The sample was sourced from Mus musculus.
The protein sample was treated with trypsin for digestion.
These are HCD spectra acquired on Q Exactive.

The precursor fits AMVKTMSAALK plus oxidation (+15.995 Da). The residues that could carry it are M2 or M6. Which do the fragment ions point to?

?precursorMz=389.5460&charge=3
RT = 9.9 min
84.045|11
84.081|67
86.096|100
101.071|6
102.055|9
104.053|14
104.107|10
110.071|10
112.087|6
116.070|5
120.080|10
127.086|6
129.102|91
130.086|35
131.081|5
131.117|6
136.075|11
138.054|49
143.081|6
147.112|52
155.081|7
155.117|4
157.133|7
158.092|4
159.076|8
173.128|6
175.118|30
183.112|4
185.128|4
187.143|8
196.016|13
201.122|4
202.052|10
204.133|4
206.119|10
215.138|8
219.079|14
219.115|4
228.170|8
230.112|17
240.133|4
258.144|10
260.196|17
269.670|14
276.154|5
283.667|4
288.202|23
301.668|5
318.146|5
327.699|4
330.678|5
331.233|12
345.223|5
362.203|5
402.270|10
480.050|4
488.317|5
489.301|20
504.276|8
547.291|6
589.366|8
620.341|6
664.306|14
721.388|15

With the modification at M2, the peptide reads AM[+15.9949]VKTMSAALK. On the basis of b2 at 219.079, y6 at 620.341 and y7 at 721.388, the site that fits is M2, not M6.

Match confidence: 99%
Peak labels:
y1: 147.112
y2: 260.196
y3: 331.233
y4: 402.270
y5: 489.301
y6: 620.341
y7: 721.388
b2: 219.079
b3: 318.146
b5: 547.291
y1-H2O: 129.102
y1-NH3: 130.086
y6-H2O 2+: 301.668
b2-CH4SO: 155.081
internal-SAA: 230.112
imm. K-NH3: 84.081
imm. L/I: 86.096
imm. M: 104.053